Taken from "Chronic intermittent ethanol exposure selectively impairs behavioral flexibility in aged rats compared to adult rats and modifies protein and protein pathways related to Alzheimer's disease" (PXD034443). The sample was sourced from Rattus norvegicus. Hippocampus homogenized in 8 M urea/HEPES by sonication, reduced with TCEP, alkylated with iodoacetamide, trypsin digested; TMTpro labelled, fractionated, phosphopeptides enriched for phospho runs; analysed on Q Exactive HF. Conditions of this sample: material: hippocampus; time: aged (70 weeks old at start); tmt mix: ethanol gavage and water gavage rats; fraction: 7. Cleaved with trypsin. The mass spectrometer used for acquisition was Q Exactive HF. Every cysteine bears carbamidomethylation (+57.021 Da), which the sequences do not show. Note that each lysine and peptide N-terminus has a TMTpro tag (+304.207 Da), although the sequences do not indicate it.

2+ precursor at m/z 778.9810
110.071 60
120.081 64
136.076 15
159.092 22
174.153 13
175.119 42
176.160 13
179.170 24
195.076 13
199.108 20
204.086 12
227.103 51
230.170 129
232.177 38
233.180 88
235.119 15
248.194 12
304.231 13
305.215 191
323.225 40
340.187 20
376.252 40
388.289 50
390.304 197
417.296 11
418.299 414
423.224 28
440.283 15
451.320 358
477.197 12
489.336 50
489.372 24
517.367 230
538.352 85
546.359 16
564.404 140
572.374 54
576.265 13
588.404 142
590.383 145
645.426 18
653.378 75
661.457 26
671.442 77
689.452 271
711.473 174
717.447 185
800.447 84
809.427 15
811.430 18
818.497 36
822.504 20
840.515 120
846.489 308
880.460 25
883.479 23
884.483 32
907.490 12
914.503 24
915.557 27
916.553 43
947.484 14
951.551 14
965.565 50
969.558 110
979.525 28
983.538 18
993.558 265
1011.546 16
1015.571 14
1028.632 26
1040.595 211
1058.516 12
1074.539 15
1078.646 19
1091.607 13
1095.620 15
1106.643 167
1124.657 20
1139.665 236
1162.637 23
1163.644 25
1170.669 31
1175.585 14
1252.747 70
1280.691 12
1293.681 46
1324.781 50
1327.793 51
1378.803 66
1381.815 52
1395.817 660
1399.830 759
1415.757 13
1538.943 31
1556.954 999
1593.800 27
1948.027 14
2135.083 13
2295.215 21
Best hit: IVAEEFLK (firm, 99%)
Modifications: only the fixed ones
Calculated monoisotopic mass: 1555.9471 Da
Cleavages seen: 7 of 7
Protein match: Actin related protein 2/3 complex, subunit 4 (Arpc4, A0ABZ3NNN1)
Protein positions: 204-211
Measured neutral mass: 1555.947 Da
Order taken from the database: none
Peak identities:
1556.954,precursor
418.299,b1
451.320,y1
846.489,b5
993.558,b6
1139.665,y7
517.367,b2
1040.595,y6
390.304,a1
305.215,whole tag
717.447,b4
711.473,y3
1106.643,b7
588.404,b3
564.404,y2
840.515,y4
969.558,y5
120.081,immonium F
965.565,a6
818.497,a5
489.372,a2
822.504,y4-H2O
1078.646,a7
951.551,y5-H2O
477.197,internal AEEF
Looks chimeric with: ALTVPELTQQM[+15.9949]FDSK/3 at m/z 778.10, with b2 489.336, y2 538.352, b3 590.383, y3 653.378, b4 689.452, y4 800.447, y5 947.484, b7 1028.632